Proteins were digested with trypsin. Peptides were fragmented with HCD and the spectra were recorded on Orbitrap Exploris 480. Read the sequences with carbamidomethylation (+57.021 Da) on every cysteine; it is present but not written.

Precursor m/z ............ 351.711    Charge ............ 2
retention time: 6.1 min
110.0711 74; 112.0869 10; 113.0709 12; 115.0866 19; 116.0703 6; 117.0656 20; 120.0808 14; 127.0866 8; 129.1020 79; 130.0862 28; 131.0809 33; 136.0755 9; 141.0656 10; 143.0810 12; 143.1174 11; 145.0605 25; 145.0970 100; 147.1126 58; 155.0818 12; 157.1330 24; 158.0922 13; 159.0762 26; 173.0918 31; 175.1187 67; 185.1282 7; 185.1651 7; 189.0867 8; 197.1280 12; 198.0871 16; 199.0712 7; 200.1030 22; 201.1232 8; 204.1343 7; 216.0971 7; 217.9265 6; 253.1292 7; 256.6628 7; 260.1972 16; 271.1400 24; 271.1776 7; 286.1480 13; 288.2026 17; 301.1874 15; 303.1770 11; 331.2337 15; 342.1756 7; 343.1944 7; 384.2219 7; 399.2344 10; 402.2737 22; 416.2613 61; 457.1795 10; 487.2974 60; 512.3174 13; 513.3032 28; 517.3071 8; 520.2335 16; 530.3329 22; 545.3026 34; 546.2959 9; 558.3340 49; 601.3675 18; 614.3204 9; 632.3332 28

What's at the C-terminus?
K, lysine.

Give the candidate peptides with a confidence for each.
TAQAALK - very strong

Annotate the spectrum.
145.0970 (a2) | 129.1020 (y1-H2O) | 147.1126 (y1) | 173.0918 (b2) | 130.0862 (y1-NH3) | 513.3032 (y5-NH3) | 271.1400 (internal-AQA) | 402.2737 (y4) | 530.3329 (y5) | 601.3675 (y6) | 260.1972 (y2) | 331.2337 (y3) | 301.1874 (y6(2+)) | 155.0818 (b2-H2O) | 342.1756 (internal-AQAA) | 384.2219 (internal-QAAL) | 343.1944 (precursor-NH3(2+))

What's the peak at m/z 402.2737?
The peak at m/z 402.2737 is the ion y4, which here means the last 4 residues (AALK), charge 1+.

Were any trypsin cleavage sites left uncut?
Zero.